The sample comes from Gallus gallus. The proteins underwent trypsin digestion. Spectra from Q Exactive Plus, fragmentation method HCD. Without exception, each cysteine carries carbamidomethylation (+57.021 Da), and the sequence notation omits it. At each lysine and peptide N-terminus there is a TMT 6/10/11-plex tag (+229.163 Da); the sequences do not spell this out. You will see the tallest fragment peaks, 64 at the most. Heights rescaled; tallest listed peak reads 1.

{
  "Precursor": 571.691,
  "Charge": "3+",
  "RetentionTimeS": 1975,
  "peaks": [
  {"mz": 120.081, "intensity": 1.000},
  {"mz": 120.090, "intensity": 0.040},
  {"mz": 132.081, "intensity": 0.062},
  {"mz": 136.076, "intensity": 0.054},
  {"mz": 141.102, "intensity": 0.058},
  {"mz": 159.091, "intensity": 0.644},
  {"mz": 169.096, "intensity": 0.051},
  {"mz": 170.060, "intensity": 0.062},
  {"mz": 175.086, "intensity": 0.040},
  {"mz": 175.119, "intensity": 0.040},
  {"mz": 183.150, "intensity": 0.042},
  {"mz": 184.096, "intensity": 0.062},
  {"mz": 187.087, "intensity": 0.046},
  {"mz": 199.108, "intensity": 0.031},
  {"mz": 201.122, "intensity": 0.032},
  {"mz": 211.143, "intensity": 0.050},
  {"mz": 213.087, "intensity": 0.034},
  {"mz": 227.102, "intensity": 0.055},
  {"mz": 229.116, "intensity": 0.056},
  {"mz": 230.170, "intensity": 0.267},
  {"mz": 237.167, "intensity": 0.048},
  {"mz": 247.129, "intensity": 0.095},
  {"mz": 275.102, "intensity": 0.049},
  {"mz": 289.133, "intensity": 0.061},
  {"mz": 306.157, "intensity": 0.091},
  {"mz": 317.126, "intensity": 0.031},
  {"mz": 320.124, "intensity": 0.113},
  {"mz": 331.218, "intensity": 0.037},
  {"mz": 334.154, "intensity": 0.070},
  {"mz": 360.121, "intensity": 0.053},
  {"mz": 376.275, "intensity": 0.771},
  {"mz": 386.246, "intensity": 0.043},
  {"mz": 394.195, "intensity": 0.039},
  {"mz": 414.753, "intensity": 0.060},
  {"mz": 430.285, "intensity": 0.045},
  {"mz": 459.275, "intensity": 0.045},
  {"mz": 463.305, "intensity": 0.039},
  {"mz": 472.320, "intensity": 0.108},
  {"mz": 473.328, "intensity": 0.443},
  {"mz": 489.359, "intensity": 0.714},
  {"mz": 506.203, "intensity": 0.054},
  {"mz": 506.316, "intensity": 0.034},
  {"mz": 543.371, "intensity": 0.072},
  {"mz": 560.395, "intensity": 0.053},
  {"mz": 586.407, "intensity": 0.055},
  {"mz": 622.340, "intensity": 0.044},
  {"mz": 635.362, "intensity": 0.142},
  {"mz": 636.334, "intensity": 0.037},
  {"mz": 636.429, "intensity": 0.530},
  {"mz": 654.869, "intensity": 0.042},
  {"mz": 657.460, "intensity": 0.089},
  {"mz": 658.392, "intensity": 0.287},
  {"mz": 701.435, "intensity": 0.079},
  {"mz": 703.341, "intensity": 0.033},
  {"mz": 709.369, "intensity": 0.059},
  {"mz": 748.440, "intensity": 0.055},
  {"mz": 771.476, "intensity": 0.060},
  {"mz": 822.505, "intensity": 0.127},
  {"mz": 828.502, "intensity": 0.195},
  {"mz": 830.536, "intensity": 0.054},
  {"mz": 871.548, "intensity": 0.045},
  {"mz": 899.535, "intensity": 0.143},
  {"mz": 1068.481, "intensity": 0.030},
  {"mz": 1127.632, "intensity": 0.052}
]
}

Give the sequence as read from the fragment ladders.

The 3+ precursor ion, m/z 571.691, has neutral mass 1712.051 Da.

y ions in order from the C-terminus, measured from water plus a proton (19.018):
y1 376.275: +357.257 = K(+229.16)
y2 473.328: +97.053 = P
y3 586.407: +113.079 = L/I
y4 701.435: +115.028 = D
Gap from the last y ion to MH+: 1011.62 = a stretch that the mass alone does not identify

Stepping through the b ions from the N-terminus, beginning from a proton (1.007):
b1 331.218: +330.211 = T with the terminal +229.16
b2 430.285: +99.067 = V
b3 543.371: +113.086 = L/I
b4 658.392: +115.021 = D
b5 771.476: +113.084 = L/I
b6 828.502: +57.026 = G
b7 899.535: +71.033 = A
b9 1127.632: +228.097 = a gap that could be D + L/I, or E + V, or M + P, or N + N
Spacing between the final b ion and MH+ minus water: 567.42 = a stretch that the mass alone does not identify

b 899.535 plus y 701.435 differs from the neutral mass plus two protons by 113.10 = L/I

The peptide matched here is TVLDLGAIDLPK; its mass is calculated as 1712.049 Da. Telling L from I takes more than these masses.

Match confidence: 0.99
Identified fragments: tag ion = 230.170; y2++ = 237.167; b1 = 331.218; y1 = 376.275; b2 = 430.285; y2 = 473.328; b3 = 543.371; y3 = 586.407; b4 = 658.392; y4 = 701.435; b5 = 771.476; b6 = 828.502; a7 = 871.548; b7 = 899.535; b9 = 1127.632